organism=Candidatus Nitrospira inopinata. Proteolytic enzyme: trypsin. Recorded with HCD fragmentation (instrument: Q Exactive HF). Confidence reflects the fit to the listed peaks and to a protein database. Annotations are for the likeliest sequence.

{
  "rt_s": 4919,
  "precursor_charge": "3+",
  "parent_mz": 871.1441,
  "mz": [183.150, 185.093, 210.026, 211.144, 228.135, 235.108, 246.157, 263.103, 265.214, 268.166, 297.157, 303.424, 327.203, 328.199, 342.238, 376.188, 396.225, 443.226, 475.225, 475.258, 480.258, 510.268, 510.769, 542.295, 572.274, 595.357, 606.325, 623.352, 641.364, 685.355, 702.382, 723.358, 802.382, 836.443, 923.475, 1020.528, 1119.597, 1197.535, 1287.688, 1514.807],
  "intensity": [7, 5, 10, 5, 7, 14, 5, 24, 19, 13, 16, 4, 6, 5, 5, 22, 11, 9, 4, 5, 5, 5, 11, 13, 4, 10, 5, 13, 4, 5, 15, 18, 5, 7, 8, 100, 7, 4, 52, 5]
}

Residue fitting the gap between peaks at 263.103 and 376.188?
The interval measures 113.085 and matches leucine or isoleucine (L/I), residue mass 113.084.

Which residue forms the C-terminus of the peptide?
It is arginine (R).

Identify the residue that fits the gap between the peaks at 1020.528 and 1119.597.
The residue mass of valine (V) is 99.068, which matches the gap of 99.069.

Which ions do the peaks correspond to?
183.150: int LP-CO, 185.093: int PS, 211.144: int LP, 228.135: int NL, 235.108: a2, 263.103: b2, 268.166: int GLP, 297.157: int PAQ, 327.203: int LVN, 376.188: b3, 396.225: int NLPA, 475.258: b4, 480.258: y4, 510.268: int PAQVGG, 510.769: y9++, 572.274: b5-NH3, 685.355: b6-NH3, 702.382: b6, 723.358: y6, 836.443: y7, 923.475: y8, 1020.528: y9, 1119.597: y10, 1287.688: y12, 1514.807: y15

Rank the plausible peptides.
1) DFLVNLPAQVGGLPAVPSIGWTFGR [99%]